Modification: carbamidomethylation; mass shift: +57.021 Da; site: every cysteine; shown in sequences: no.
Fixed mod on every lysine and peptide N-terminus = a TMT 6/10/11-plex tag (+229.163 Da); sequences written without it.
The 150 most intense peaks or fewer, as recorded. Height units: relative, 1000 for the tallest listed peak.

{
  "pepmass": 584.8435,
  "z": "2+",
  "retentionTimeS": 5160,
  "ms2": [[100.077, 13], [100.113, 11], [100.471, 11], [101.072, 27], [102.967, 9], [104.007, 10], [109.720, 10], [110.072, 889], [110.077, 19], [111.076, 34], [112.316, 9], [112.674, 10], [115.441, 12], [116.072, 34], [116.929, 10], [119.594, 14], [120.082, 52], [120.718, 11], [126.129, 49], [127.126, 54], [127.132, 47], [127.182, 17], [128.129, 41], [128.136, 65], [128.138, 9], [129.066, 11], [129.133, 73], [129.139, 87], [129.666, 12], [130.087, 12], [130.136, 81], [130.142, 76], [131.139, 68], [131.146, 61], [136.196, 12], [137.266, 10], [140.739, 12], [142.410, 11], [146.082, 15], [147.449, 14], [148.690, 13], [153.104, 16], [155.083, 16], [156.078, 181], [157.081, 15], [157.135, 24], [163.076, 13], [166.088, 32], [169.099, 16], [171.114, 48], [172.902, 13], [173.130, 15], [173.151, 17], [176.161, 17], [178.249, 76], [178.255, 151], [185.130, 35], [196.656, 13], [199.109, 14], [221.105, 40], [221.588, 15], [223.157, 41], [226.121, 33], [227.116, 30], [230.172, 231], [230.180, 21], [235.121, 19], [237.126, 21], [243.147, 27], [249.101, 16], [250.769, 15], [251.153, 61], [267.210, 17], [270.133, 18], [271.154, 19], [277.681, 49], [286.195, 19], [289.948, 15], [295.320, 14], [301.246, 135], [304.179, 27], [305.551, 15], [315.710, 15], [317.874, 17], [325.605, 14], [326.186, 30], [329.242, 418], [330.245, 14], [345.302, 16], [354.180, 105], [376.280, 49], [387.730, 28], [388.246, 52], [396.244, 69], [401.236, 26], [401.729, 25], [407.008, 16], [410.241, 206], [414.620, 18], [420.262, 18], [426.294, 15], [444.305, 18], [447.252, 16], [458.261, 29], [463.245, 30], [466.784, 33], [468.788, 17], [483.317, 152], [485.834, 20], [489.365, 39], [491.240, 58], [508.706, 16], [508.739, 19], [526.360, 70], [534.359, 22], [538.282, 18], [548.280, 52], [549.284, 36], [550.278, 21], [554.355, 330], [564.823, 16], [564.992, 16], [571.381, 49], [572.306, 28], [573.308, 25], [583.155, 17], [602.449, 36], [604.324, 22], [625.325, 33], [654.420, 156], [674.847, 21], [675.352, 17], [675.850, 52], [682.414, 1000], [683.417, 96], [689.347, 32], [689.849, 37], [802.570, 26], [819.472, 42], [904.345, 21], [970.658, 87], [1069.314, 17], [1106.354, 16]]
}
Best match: VPGAQHLAF
How sure: firm, 99%
Modifications: only the fixed ones
Error: +10.4 ppm
Intensity explained: 67%
Bond coverage: 8 of 8
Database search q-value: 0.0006
Observed mass: 1167.672 Da
Cleavage: one end was not made by the enzyme
Residues whose order the peaks leave open: none
Labelled peaks: immonium Q = 101.072; immonium H = 110.072; immonium H isotope = 111.076; immonium F = 120.082; reporter = 126.129; reporter = 127.126; reporter = 127.132; reporter = 128.129; reporter = 128.136; reporter = 128.138; int(GA) = 129.066; reporter = 129.133; reporter = 129.139; reporter = 130.136; reporter = 130.142; reporter = 131.139; reporter = 131.146; int(PG) = 155.083; int(LA-28) = 157.135; y1 = 166.088; int(LA) = 185.130; int(HL-28) = 223.157; int(PGA) = 226.121; intact tag = 230.172; y2 = 237.126; int(HL) = 251.153; a1 = 301.246; b1 = 329.242; b1 isotope = 330.245; int(PGAQ) = 354.180; b6-18^2 = 401.236; b6-17^2 = 401.729; b6^2 = 410.241; b2 = 426.294; b7^2 = 466.784; b3 = 483.317; int(PGAQH) = 491.240; a4 = 526.360; b4 = 554.355; int(PGAQHL) = 604.324; a5 = 654.420; b5 = 682.414; b5 isotope = 683.417; b6 = 819.472

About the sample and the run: The sample was obtained from Desulfitobacterium hafniense DCB-2. Sample conditions: strain: DCB-2; material: cells; extract: OFF-Gel peptide fraction; fraction: 10. Proteolysis: trypsin. Precursors were fragmented using HCD; instrument: Orbitrap Fusion Lumos.